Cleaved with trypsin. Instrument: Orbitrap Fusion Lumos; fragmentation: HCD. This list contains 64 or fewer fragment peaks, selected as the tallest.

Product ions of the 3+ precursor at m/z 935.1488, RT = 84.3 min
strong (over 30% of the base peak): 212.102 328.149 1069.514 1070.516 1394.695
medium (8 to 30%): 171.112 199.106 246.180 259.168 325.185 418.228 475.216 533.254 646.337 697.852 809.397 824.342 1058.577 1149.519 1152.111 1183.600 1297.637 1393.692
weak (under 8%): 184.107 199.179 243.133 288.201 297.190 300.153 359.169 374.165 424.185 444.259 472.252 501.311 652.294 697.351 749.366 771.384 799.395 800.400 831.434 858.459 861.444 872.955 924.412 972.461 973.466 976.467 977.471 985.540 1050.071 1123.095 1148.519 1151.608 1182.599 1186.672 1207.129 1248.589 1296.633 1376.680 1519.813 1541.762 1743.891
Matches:
* SGSAAQGFQLLDEAELKSLLEDGGVIR | very likely
Formula: C121H199N33O43; Calculated monoisotopic mass: 2802.4400 Da; Precursor mass error: -5.5 ppm; Intensity explained: 8%; Bonds covered: 10 of 26; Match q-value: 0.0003; Order not fixed by the main ion series: S1-A5, F8-Q9, D12-L16, S18-L19, L20-D22, G23-V25, I26-R27
Fragment annotation: 1152.111 [y21(2+) M+1], 1058.577 [y10], 1151.608 [y21(2+)], 501.311 [y5], 1123.095 [y20(2+)], 1186.672 [y11], 985.540 [y18(2+)], 858.459 [y8], 1207.129 [y22-NH3(2+)], 1743.891 [y16], 288.201 [y2], 374.165 [b5]